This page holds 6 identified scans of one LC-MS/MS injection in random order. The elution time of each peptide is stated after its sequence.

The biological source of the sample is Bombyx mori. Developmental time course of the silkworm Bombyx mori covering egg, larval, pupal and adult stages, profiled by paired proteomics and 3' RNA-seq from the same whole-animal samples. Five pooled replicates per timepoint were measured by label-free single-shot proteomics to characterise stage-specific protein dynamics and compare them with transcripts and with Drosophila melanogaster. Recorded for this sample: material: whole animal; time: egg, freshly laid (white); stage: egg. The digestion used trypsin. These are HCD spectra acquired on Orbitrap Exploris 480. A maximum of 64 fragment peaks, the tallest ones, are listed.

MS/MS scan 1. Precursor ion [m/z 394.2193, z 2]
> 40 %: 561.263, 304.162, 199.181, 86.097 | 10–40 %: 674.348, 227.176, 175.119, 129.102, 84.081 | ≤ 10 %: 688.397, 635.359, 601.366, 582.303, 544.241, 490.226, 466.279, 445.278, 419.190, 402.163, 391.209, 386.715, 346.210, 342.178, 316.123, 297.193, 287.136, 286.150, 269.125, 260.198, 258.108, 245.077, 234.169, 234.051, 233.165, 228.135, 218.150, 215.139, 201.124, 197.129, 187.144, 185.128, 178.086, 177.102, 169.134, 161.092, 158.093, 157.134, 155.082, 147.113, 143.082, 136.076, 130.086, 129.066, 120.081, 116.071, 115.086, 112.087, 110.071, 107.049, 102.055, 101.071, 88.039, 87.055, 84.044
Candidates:
  LLAADER (0.99)
Explained peaks: y1 175.119 | y2 304.162 | y3 419.190 | y4 490.226 | y5 561.263 | y6 674.348 | b2 227.176 | y1-NH3 158.093 | y2-H2O 286.150 | y2-NH3 287.136 | y3-NH3 402.163 | y5-NH3 544.241 | a2 199.181 | int AA-CO 115.086 | int AA 143.082 | int LA-CO 157.134 | int LA 185.128 | int DE 245.077 | int AAD 258.108 | imm E-H2O 84.044 | imm L/I 86.097 | imm D 88.039 | imm E 102.055 | imm R-NH3 112.087
Eluted at 34.5 min

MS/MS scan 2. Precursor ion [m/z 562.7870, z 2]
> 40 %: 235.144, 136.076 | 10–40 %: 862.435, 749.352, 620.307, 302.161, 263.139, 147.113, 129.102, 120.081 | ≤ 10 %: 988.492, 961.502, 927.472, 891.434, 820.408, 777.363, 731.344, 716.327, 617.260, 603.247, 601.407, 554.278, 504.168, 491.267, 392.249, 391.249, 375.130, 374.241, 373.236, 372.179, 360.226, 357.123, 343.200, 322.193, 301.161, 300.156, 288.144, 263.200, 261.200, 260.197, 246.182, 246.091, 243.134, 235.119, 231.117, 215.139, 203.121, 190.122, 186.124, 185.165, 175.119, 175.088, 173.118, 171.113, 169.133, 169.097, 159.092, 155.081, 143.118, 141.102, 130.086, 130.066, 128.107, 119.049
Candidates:
  YVLEEMNVK (0.99)
Explained peaks: y1 147.113 | y2 246.182 | y3 360.226 | y4 491.267 | y5 620.307 | y6 749.352 | y7 862.435 | y8 961.502 | b2 263.139 | y1-H2O 129.102 | y1-NH3 130.086 | y3-NH3 343.200 | y6-H2O 731.344 | a2 235.144 | parent-NH3++ 554.278 | int LE-CO 215.139 | int LE 243.134 | int MN 246.091 | int LEE 372.179 | imm Y 136.076
Eluted at 69.8 min

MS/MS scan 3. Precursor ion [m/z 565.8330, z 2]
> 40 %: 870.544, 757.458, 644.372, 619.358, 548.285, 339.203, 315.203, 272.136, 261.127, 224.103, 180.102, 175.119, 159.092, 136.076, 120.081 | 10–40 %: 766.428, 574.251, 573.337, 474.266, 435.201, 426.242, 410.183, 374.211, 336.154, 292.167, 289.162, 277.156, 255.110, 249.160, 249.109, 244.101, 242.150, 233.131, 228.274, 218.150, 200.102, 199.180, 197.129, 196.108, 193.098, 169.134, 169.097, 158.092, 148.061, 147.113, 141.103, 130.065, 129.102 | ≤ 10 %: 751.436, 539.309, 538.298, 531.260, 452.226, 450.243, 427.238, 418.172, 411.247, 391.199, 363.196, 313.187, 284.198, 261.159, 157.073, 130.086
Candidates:
  LM[+15.9949]ILAVLADR (0.99)
Explained peaks: y1 175.119 | y4 474.266 | y5 573.337 | y6 644.372 | y7 757.458 | y8 870.544 | b2 261.127 | b3 374.211 | y1-NH3 158.092 | y2-H2O 272.136 | b2-CH4SO 197.129 | a2 233.131 | int LAV 284.198
Eluted at 105.4 min

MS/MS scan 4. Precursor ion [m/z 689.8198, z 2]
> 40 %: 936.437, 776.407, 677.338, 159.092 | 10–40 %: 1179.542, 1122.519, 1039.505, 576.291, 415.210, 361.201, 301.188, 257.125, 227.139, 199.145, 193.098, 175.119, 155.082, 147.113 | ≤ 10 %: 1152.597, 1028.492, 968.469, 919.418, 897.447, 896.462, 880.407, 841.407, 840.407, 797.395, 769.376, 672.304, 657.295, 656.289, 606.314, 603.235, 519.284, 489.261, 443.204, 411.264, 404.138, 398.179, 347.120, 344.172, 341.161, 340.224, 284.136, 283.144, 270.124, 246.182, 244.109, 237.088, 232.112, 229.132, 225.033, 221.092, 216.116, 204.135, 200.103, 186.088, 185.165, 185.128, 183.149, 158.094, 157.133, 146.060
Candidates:
  AGAGWC[+57.0215]VTSQWR (0.99)
Explained peaks: y1 175.119 | y2 361.201 | y3 489.261 | y4 576.291 | y5 677.338 | y6 776.407 | y7 936.437 | y8 1122.519 | y9 1179.542 | b3 200.103 | b4 257.125 | b5 443.204 | b6 603.235 | y1-NH3 158.094 | y2-NH3 344.172 | y7-NH3 919.418 | a4 229.132 | a5 415.210 | int GAG 186.088 | int GW-CO 216.116 | int GW 244.109 | int WC[+57.0215] 347.120 | int GWC[+57.0215] 404.138 | imm W 159.092
Eluted at 76.7 min

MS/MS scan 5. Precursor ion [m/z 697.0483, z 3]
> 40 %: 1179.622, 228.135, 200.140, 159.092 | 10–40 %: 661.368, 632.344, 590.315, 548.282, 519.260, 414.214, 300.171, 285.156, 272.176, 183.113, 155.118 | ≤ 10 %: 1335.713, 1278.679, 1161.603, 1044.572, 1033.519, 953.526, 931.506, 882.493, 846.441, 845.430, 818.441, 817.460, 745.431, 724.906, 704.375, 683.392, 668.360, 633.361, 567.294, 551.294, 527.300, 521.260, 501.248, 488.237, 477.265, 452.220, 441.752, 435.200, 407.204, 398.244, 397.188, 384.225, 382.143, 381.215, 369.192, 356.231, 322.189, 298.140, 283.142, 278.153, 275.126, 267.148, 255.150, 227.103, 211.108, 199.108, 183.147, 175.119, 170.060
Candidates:
  NIWLNLGVPEAHILPGSMK (0.99)
Explained peaks: y2 278.153 | y5 519.260 | y6 632.344 | y7 745.431 | y8 882.493 | y8++ 441.752 | y9 953.526 | y9++ 477.265 | y11 1179.622 | y11++ 590.315 | y12 1278.679 | y13 1335.713 | y13++ 668.360 | y14++ 724.906 | y17++ 931.506 | b2 228.135 | b3 414.214 | b4 527.300 | y5-H2O 501.248 | y11-H2O 1161.603 | b2-NH3 211.108 | b3-NH3 397.188 | a2 200.140 | int PE-CO 199.108 | int PE 227.103 | int IW-CO 272.176 | int NLG 285.156 | int PEA 298.140 | int IW 300.171 | int AHI 322.189 | int NLGV 384.225 | int LNLG 398.244 | int PEAH 435.200 | int PEAHI 548.282 | int PEAHIL 661.368 | imm W 159.092
Eluted at 109.1 min

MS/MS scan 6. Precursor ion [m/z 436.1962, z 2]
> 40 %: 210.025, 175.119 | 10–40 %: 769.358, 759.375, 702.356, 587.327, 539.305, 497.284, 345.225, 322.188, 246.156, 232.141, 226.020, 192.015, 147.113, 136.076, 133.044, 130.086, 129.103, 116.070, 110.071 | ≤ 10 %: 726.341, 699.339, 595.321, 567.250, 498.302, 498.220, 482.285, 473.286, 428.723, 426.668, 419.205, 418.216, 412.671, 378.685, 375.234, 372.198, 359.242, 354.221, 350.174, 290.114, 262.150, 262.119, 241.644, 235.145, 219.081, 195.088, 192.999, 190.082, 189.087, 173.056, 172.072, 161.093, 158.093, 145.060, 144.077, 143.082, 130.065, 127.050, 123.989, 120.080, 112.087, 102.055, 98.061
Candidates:
  DGC[+57.0215]GHLGR (0.99)
Explained peaks: y1 175.119 | y2 232.141 | y3 345.225 | y4 482.285 | y4++ 241.644 | y5 539.305 | y6 699.339 | y6++ 350.174 | y7++ 378.685 | b2 173.056 | y1-NH3 158.093 | a2 145.060 | imm H 110.071 | imm R-NH3 112.087 | imm C(cam) 133.044
Eluted at 18.4 min